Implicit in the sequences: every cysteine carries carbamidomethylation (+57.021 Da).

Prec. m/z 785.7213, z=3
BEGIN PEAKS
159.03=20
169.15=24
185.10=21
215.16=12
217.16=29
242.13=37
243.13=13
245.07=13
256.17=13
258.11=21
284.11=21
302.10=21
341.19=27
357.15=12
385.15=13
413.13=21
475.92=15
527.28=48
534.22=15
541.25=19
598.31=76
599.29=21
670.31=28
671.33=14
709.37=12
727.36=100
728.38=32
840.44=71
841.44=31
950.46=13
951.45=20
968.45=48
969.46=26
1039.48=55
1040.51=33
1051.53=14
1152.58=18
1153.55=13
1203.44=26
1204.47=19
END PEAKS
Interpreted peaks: 185.10 y1, 242.13 y2, 341.19 y3, 527.28 y4, 598.31 y5, 727.36 y6, 840.44 y7, 968.45 y8, 1039.48 y9, 1152.58 y10, 245.07 b2, 302.10 b3, 534.22 b5, 1203.44 b10, 709.37 y6-18, 950.46 y8-18, 951.45 y8-17, 284.11 b3-18, 217.16 a2, 159.03 W immonium, 599.29 y5 iso1, 728.38 y6 iso1, 841.44 y7 iso1, 969.46 y8 iso1, 1040.51 y9 iso1, 1153.55 y10 iso1, 1204.47 b10 iso1
Best hit: LMGMTPWEQELAQLEAWVGR(+10.01) (prob. 0.99)
PTMs: a heavy SILAC label on R20 | Elemental formula: C99[13C]6H161N23[15N]4O30S2 | Theoretical neutral mass: 2354.1427 Da | Precursor error: -0.3 ppm | Bonds covered: 13 of 19 | Source protein: Rho guanine nucleotide exchange factor 1 (ARHGEF1, Q92888) | Residues: 162-181

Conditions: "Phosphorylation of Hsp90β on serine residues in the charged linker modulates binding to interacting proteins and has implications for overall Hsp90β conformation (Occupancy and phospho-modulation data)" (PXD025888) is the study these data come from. Species: Homo sapiens. MS used: Orbitrap Fusion. Expect fragment mass errors of up to 0.5 m/z.